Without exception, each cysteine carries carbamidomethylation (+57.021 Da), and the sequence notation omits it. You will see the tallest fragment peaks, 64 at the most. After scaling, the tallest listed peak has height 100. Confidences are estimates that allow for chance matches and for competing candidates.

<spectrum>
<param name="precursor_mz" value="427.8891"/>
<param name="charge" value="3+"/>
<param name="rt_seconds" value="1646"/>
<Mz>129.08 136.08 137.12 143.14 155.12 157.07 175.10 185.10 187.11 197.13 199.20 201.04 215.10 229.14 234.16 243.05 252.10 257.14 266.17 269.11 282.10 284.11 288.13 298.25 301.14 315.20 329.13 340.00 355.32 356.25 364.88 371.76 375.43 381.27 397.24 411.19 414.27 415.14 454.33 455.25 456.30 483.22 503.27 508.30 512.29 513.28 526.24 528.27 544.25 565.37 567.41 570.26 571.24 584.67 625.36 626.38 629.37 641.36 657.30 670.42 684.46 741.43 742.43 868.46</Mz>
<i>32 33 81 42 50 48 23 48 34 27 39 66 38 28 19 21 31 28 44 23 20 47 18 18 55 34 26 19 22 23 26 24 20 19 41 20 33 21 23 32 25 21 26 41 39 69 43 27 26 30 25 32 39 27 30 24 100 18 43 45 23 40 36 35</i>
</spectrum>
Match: LYHNEVEIEK[Label:13C(6)15N(2)]
Reliability: 99%
Modifications: a heavy SILAC label on K10 | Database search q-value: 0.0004 | Source protein: Structural maintenance of chromosomes protein 1A (SMC1A, Q14683)
Ions assigned: y1-H2O (137.12); y1 (155.12); y2 (284.11); b5 (657.30); y4 (526.24); y3 (397.24); y7 (868.46); imm Y (136.08); b3 (414.27); y5 (625.36); b4 (528.27); y9 2+ (584.67); b5 2+ (329.13); y8 2+ (503.27)

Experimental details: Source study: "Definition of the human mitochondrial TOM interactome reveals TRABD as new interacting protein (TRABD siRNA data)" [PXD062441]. Source species: Homo sapiens. Recorded for this sample: strain: HEK293 Flp-In T-REx; material: whole cell lysate; medium: SILAC DMEM high glucose with 10% dialyzed FBS; time: 72 h after siRNA transfection; silac mix: TRABD siRNA versus non-targeting siRNA. Digestion protease: trypsin. Acquisition details: instrument Orbitrap Ascend, fragmentation HCD. Fragment masses are of low resolution, good to about 0.5 m/z.